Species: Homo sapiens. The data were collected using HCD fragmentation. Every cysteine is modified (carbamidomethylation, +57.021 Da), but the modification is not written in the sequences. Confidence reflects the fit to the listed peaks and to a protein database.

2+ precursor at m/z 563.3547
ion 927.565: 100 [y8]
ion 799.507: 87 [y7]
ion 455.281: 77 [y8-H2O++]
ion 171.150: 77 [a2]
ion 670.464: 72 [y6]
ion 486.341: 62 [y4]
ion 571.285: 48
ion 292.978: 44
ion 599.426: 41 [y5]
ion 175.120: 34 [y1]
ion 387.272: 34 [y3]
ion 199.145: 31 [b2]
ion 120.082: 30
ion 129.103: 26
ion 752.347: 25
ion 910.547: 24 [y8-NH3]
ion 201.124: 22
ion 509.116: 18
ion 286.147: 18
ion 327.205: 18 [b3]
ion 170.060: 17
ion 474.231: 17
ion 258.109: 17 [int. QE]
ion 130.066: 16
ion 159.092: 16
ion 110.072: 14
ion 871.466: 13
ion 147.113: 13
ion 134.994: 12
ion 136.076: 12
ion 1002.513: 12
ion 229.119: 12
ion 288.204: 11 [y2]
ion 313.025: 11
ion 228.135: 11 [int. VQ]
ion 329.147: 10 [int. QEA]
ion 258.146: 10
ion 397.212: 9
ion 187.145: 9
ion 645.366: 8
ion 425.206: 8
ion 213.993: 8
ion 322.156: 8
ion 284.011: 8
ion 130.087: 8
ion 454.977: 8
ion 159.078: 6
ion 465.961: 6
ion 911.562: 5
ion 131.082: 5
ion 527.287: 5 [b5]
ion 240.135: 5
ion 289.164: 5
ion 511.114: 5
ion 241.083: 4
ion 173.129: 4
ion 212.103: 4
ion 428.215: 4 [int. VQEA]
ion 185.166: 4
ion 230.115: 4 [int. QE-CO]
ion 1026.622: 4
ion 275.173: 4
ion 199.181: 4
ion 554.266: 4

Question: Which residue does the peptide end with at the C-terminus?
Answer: R, arginine.

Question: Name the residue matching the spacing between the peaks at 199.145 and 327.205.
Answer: gap=128.060; residue=glutamine (Q); residue mass=128.059

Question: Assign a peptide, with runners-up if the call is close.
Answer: VVQEAIVVIR - 99%

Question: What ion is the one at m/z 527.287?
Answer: m/z 527.287 is assigned as b5, that is, the first 5 residues (VVQEA), charge 1+.